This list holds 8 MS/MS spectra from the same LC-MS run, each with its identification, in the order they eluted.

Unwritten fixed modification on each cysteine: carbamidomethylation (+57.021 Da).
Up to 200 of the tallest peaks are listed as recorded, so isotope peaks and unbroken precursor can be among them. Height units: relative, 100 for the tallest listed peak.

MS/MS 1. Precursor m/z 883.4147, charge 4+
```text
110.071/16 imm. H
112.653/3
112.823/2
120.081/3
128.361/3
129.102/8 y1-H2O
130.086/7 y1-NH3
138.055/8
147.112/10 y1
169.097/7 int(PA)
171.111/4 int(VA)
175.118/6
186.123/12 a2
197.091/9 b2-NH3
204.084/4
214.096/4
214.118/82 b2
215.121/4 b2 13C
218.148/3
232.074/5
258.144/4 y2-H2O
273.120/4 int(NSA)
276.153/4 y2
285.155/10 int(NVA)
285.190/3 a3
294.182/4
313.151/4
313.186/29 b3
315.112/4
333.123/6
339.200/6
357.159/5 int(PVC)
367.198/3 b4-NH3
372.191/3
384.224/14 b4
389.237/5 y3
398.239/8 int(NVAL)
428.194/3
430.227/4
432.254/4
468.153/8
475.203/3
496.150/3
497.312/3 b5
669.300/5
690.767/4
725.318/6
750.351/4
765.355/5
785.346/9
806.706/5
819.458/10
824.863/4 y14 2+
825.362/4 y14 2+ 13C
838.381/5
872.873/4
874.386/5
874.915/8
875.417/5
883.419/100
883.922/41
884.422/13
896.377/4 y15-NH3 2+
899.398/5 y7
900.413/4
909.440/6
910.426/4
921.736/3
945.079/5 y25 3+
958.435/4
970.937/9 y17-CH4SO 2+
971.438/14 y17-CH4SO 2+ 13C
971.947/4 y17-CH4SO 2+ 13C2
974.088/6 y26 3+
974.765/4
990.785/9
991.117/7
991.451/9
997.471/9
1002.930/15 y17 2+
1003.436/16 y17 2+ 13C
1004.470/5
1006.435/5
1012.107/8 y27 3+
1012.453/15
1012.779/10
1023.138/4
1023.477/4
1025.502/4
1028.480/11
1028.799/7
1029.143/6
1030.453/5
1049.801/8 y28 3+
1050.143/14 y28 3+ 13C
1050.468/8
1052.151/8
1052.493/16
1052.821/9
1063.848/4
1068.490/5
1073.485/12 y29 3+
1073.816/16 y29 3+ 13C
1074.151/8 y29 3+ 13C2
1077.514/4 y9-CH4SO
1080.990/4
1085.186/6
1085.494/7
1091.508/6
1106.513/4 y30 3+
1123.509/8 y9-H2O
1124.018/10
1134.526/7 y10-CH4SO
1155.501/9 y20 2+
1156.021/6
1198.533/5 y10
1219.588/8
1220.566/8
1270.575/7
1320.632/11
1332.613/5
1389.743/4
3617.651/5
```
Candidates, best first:
#1 VNVALNSAVSHEPAHPVCPESHGEIM[+15.9949]M[+15.9949]TDLEK - 0.90
Matched intensity: 43% | Precursor neutral mass: 3529.630 Da

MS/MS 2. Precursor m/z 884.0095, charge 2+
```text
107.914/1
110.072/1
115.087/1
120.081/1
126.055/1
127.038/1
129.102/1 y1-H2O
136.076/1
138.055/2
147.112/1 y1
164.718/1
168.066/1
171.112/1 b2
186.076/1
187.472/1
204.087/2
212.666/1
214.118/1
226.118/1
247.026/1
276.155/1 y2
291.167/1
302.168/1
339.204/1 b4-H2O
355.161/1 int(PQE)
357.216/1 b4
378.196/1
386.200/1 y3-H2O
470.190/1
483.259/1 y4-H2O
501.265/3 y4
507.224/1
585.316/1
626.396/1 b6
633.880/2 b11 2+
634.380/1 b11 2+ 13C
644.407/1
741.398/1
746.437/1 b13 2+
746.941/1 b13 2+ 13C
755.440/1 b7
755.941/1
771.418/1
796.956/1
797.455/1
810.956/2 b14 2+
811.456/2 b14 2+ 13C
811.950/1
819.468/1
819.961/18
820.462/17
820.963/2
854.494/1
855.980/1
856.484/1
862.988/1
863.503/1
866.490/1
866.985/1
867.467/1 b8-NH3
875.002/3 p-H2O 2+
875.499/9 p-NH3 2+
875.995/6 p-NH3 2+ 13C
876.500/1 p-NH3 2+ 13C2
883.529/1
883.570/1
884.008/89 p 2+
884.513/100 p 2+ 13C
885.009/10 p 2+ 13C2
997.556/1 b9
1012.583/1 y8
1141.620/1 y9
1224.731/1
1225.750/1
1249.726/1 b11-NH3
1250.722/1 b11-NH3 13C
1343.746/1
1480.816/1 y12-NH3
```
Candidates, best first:
#1 LGVSIREELLRPQEK - 0.99
Matched intensity: 79% | Precursor neutral mass: 1766.004 Da

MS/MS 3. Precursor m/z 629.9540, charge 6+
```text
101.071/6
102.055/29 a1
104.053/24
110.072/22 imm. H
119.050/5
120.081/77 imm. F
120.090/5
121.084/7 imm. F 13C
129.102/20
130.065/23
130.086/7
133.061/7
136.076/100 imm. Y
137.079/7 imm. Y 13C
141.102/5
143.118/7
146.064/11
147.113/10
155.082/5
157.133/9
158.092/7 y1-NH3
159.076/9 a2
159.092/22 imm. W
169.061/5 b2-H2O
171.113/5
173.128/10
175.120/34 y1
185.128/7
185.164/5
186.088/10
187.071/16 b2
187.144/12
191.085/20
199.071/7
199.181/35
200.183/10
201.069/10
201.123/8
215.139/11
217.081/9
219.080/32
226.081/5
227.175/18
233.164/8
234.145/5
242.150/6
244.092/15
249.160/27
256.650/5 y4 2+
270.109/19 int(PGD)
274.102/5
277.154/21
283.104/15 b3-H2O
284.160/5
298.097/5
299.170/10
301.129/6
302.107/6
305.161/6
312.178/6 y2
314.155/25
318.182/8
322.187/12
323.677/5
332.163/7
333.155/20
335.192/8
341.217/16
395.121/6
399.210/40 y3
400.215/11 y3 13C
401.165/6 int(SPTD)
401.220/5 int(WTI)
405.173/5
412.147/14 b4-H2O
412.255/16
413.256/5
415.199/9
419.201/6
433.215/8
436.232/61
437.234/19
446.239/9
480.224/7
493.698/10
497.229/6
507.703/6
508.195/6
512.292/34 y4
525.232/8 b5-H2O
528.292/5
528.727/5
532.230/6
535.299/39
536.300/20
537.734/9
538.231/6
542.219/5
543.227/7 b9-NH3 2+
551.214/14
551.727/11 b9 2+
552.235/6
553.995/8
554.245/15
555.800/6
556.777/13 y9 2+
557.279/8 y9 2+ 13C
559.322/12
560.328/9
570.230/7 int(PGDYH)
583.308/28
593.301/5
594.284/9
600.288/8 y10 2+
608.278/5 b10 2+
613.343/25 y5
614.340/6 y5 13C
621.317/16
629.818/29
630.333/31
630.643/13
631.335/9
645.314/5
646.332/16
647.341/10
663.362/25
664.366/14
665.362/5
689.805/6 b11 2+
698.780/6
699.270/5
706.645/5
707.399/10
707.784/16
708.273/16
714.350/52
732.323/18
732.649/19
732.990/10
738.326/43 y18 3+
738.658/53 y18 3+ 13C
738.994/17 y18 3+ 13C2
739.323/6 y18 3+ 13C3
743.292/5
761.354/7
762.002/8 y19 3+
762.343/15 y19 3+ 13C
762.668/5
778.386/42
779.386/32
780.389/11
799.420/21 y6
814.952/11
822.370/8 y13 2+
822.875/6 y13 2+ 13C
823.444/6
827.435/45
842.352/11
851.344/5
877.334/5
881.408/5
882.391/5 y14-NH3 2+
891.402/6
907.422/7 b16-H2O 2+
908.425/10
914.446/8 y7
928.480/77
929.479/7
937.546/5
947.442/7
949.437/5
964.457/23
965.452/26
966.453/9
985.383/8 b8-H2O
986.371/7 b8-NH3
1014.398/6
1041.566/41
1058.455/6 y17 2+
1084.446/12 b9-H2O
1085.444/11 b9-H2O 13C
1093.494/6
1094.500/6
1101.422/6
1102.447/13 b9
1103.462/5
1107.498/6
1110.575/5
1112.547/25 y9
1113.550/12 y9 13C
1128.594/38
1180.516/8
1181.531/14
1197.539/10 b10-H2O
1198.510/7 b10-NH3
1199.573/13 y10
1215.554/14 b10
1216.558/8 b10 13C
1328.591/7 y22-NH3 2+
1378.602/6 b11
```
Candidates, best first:
#1 EGNELYHCVIYLAPGDYHCFHSPTDWTISHR - 0.90
Matched intensity: 34% | Precursor neutral mass: 3773.680 Da
Looks chimeric with: IINAFFSEGEDQVNFR, charge 3, m/z 629.31; its peaks: 227.175 [b2]; 322.187 [y2]; 341.217 [b3]; 412.255 [b4]; 436.232 [y3]; 535.299 [y4]; 559.322 [b5]; 778.386 [y6]; 1093.494 [y9]; 1180.516 [y10]

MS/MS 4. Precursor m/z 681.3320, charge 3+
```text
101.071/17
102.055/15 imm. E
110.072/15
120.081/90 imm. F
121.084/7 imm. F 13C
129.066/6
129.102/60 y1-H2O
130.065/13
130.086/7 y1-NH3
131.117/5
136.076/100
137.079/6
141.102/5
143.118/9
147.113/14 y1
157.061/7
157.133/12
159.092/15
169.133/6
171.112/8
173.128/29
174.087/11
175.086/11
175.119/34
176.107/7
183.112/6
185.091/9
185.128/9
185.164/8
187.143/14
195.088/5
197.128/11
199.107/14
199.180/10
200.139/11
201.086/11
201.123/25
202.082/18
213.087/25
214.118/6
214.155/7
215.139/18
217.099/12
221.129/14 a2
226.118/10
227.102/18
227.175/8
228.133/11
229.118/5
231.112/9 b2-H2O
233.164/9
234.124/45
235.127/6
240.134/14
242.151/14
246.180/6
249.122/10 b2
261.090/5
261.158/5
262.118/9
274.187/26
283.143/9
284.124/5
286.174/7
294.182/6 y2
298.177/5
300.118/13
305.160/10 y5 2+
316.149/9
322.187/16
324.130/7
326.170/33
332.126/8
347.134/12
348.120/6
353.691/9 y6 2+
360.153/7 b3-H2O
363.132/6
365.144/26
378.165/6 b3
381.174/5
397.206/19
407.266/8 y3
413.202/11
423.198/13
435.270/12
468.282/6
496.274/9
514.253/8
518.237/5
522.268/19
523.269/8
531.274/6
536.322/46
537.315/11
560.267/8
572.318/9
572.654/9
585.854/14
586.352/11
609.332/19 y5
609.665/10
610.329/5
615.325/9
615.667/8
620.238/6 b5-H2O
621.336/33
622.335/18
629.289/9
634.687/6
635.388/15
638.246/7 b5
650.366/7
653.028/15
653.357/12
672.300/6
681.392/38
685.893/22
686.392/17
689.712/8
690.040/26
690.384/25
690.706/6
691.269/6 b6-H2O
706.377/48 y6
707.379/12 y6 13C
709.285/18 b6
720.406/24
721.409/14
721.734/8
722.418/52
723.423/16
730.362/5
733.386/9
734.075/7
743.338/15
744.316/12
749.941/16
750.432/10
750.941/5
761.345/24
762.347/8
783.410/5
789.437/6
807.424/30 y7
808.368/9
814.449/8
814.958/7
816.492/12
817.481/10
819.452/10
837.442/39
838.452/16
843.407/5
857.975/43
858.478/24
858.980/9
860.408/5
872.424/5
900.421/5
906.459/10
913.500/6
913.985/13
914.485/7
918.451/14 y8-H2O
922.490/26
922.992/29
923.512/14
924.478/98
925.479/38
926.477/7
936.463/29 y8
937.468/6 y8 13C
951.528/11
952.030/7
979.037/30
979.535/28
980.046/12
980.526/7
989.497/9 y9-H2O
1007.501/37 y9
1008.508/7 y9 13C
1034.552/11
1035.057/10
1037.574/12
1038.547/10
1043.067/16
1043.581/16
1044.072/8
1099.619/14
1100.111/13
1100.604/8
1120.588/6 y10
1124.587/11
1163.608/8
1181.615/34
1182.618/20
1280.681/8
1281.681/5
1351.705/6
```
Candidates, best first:
#1 FTEMEAVNIAETPSDLFK - 0.99
Matched intensity: 18% | Precursor neutral mass: 2040.974 Da

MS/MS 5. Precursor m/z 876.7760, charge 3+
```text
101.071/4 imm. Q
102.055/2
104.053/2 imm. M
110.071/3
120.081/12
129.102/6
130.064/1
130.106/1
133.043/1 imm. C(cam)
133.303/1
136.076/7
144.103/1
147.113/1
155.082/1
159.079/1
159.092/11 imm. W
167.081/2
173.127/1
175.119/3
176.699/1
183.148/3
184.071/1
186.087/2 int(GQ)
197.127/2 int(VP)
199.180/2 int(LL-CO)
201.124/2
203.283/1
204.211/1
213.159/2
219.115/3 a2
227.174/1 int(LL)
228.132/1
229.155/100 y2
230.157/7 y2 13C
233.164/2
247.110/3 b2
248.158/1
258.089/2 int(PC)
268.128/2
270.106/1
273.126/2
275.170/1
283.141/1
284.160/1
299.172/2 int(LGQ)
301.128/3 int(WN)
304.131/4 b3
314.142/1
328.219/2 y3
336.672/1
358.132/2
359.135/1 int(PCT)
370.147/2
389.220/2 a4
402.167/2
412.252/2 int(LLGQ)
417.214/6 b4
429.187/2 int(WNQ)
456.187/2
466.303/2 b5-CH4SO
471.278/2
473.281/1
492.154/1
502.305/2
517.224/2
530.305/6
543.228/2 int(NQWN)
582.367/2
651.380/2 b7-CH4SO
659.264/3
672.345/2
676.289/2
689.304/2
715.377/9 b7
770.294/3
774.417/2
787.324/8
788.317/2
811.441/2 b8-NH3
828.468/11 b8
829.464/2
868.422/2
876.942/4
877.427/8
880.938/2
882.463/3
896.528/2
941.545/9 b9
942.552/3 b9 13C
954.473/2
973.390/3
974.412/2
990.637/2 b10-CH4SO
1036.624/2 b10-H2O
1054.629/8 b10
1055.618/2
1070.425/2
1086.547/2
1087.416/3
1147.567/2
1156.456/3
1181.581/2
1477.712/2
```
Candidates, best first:
#1 M[+15.9949]VGLLGQILLPCTWNQWNCVPL - 0.90
Matched intensity: 57% | Precursor neutral mass: 2627.306 Da

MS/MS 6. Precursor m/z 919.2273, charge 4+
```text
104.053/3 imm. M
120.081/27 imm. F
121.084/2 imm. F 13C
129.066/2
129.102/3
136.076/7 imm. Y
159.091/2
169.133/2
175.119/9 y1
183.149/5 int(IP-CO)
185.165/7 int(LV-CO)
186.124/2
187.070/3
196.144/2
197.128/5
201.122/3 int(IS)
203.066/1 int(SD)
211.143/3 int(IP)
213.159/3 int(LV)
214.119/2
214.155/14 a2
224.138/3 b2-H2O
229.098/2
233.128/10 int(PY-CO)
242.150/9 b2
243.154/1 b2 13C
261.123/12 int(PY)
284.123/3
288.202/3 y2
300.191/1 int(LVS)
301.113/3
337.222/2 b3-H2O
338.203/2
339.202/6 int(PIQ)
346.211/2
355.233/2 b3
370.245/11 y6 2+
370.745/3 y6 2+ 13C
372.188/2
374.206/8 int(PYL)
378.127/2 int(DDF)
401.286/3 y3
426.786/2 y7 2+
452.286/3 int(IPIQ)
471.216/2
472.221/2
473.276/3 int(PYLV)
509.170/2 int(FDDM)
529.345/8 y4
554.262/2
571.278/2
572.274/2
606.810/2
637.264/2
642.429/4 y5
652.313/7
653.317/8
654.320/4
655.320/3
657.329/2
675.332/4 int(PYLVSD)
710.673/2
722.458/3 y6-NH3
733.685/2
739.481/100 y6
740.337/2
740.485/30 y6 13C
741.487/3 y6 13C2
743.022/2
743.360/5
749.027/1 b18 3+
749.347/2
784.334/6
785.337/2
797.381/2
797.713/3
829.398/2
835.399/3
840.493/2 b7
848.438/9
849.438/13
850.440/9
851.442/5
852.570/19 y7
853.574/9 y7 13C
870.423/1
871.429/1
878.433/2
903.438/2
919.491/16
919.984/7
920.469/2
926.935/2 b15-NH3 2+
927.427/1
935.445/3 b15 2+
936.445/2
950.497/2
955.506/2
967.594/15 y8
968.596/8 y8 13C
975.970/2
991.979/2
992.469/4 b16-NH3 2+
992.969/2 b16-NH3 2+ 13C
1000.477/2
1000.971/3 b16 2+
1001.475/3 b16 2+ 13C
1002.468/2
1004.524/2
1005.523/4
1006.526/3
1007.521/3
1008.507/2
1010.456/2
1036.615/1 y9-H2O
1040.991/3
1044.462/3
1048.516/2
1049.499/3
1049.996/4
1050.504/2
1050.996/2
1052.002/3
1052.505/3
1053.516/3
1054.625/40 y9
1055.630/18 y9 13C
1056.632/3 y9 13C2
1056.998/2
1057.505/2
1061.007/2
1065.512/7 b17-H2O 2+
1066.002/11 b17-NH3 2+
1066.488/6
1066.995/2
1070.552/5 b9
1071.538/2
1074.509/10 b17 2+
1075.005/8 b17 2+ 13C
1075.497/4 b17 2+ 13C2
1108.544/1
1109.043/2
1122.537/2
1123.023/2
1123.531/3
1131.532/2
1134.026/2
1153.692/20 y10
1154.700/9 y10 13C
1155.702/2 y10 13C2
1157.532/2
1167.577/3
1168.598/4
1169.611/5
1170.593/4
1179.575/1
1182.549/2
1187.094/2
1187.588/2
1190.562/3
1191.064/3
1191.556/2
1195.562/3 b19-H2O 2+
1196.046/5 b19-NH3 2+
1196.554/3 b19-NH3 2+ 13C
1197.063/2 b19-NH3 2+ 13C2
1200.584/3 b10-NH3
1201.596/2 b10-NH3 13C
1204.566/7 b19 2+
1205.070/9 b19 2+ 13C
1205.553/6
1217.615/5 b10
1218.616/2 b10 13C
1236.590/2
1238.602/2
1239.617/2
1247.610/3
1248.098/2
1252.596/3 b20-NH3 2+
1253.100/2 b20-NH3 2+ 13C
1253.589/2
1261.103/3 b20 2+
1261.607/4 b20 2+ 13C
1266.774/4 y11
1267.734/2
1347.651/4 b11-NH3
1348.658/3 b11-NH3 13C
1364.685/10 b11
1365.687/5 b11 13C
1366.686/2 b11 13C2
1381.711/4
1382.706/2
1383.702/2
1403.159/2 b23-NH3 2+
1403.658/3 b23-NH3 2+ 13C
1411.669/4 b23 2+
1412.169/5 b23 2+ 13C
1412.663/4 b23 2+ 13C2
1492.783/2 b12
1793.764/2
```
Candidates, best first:
#1 QIISELRDDFFKFDDMFPYLVSDIPIQLLR - 0.99
Matched intensity: 66% | Precursor neutral mass: 3672.880 Da

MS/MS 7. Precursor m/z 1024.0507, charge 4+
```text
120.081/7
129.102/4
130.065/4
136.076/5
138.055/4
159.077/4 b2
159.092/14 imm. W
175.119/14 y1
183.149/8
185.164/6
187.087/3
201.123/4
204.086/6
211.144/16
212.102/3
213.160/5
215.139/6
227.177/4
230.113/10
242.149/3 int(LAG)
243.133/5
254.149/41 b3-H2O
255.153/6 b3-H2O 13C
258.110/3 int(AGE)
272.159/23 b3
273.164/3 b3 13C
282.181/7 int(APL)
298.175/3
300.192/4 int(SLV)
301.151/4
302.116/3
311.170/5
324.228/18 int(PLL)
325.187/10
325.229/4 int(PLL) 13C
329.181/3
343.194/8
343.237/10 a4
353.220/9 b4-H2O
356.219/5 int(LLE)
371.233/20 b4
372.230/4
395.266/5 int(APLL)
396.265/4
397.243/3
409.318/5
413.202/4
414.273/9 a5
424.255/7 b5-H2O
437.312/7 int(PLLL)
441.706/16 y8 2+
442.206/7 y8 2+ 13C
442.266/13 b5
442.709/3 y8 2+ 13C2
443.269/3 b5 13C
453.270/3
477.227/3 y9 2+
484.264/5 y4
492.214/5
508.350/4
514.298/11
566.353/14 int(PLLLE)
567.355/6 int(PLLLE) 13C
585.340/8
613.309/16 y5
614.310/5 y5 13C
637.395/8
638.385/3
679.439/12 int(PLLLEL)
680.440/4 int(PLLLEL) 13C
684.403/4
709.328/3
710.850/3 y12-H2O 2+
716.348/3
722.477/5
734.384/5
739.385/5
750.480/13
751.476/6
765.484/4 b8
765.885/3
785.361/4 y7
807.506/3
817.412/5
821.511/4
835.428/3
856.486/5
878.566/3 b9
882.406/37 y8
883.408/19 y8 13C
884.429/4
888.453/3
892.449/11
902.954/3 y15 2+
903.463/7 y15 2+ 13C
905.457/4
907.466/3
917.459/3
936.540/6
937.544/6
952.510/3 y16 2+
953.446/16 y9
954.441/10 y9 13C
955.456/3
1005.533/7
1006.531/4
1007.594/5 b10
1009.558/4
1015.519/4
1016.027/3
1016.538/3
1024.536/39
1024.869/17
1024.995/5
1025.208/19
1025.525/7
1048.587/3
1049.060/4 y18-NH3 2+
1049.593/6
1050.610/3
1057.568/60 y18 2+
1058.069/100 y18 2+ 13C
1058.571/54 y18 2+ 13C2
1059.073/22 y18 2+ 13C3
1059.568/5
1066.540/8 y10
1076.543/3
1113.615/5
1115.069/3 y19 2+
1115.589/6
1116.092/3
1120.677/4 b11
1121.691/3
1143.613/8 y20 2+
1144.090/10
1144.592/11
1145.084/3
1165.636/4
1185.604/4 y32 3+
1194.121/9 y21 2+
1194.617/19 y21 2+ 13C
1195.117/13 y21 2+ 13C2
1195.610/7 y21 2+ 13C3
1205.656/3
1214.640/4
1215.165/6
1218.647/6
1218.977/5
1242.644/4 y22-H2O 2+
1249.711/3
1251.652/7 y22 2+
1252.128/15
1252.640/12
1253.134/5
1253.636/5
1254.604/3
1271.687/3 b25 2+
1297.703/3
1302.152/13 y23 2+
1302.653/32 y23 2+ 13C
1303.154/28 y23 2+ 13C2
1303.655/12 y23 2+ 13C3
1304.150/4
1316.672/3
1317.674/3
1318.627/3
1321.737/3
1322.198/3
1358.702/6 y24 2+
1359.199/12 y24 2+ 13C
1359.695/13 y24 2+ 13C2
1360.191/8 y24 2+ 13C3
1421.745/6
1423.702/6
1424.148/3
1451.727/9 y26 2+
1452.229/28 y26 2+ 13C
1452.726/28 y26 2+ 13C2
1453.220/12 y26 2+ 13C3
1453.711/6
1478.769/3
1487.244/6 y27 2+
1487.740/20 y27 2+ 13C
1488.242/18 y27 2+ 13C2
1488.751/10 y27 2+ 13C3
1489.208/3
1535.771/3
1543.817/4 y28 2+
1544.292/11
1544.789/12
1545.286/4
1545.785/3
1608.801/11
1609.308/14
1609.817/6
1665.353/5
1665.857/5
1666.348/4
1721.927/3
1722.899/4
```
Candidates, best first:
#1 ASLVAPLLLELAGEITDTGDPIVRPLWWIAPGDETAHR - 0.99
Matched intensity: 60% | Precursor neutral mass: 4092.174 Da
Looks chimeric with: SM[+15.9949]SAVPVALSLTASFMSAVTVLGTPAEVYR, charge 3, m/z 1024.53; its peaks: 492.214 [b5]; 734.384 [y6]; 835.428 [y7]; 892.449 [y8]; 1005.533 [y9]; 1205.656 [y11]

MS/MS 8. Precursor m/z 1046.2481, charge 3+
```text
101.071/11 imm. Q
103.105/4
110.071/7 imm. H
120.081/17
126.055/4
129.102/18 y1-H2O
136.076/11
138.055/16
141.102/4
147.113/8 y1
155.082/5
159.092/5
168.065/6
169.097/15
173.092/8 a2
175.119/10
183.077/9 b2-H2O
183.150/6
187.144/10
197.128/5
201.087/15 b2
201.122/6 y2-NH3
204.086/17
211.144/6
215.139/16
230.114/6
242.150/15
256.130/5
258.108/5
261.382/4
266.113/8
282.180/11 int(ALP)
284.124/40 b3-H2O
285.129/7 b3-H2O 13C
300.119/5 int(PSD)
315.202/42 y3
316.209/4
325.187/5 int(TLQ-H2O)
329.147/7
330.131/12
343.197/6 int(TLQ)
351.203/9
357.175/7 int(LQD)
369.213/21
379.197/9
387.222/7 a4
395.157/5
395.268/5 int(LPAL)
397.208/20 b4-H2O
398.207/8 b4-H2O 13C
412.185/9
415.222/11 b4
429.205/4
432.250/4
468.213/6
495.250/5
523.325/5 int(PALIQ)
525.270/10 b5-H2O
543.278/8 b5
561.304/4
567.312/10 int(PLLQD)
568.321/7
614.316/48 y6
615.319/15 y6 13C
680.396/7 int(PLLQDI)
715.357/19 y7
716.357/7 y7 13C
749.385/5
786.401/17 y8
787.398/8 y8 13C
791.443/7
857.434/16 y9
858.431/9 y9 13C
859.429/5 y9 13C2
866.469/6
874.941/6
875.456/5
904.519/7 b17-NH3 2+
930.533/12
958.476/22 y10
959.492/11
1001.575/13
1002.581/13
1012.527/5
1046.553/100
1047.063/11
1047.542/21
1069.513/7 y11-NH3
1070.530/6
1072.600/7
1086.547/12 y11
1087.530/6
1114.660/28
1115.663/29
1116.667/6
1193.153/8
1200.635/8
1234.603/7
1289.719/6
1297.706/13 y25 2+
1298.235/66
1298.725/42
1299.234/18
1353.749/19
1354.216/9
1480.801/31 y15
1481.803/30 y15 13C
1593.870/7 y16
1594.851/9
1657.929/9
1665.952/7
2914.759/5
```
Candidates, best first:
#1 EATLQPLLQDILHALPALIQTAATPSDPAK - 0.90
Matched intensity: 41% | Precursor neutral mass: 3135.722 Da

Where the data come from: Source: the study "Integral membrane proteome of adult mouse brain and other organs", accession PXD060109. The sample derives from Mus musculus. Sample conditions: genotype: wild type; material: kidney; extract: integral membrane fraction (carbonate-extracted); time: adult. Peptides were produced with trypsin as the protease.